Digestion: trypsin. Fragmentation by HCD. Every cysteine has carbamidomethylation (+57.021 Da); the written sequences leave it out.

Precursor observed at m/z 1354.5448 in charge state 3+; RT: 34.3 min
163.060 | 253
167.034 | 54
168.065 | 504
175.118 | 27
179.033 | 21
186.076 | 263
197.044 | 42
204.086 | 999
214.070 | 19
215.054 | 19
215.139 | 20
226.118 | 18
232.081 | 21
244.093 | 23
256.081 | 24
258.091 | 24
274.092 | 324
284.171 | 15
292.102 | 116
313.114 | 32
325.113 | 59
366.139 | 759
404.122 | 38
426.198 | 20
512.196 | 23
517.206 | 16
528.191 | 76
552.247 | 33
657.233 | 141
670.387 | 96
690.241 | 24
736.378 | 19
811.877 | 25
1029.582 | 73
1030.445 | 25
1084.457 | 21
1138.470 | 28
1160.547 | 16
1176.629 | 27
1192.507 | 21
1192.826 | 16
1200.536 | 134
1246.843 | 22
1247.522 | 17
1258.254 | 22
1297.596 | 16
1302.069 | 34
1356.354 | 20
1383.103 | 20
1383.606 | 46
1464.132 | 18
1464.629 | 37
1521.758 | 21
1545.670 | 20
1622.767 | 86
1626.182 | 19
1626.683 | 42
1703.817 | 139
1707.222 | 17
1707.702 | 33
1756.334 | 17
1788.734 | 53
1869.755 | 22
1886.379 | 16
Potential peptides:
1. DQCIVDDITYNVNDTFHK with an N-glycan of about 1865 Da, composition not settled	90%
Precursor neutral mass: 4060.613 Da
Identified fragments:
284.171 y2+
244.093 b2+
404.122 b3+
517.206 b4+
168.065 ox HexNAc-2H2O
186.076 ox HexNAc-H2O
204.086 ox HexNAc
366.139 ox HexHexNAc
528.191 ox Hex2HexNAc
1030.445 Y5+++
1200.536 Y1++
1302.069 Y2++
1383.103 Y3++
1464.132 Y4++
215.139 internal-IT
1383.606 Y3++ 13C
1464.629 Y4++ 13C